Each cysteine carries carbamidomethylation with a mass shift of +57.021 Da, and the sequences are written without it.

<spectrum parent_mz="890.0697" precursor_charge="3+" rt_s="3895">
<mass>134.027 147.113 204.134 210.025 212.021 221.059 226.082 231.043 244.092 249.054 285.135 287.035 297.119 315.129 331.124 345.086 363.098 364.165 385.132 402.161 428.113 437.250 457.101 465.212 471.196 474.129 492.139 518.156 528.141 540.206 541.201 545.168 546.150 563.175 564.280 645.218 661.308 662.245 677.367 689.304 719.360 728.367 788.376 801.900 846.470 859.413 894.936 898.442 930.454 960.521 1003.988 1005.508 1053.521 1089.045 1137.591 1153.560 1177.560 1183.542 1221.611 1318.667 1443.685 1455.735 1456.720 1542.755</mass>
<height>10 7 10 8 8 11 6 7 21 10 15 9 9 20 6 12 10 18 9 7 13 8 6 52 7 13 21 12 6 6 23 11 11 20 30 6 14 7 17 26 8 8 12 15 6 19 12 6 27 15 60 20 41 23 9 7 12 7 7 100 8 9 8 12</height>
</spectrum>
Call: CSN(+0.98)EAVFAADFHPTDTNIIVTCGK (0.60); alternatively anything else (0.40)
Measured neutral mass: 2667.187 Da
Ion assignments: y1 at 147.113, y2 at 204.134, y3 at 364.165, y4 at 465.212, y5 at 564.280, y6 at 677.367, y11 at 1221.611, y12 at 1318.667, y13 at 1455.735, y13++ at 728.367, y14++ at 801.900, y15++ at 859.413, y16++ at 894.936, y17++ at 930.454, y18++ at 1003.988, y19++ at 1053.521, y20++ at 1089.045, y21++ at 1153.560, b3 at 363.098, b4 at 492.139, b5 at 563.175, b6 at 662.245, y13-H2O++ at 719.360, b3-H2O at 345.086, b4-H2O at 474.129, b5-H2O at 545.168, b5-NH3 at 546.150, b6-NH3 at 645.218, int(FH) at 285.135, int(DTN) at 331.124, int(ADFH) at 471.196

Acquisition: The origin of the sample is Mus musculus. Neuro2A cells transfected with BioID constructs, biotin (0.05 mM) overnight, lysis, streptavidin bead enrichment, on-bead reduction, alkylation and trypsin digestion, C18 StageTip cleanup, LC-MS/MS on Q Exactive. The peptides come from proteins digested with trypsin. MS/MS on Q Exactive, fragmentation by HCD.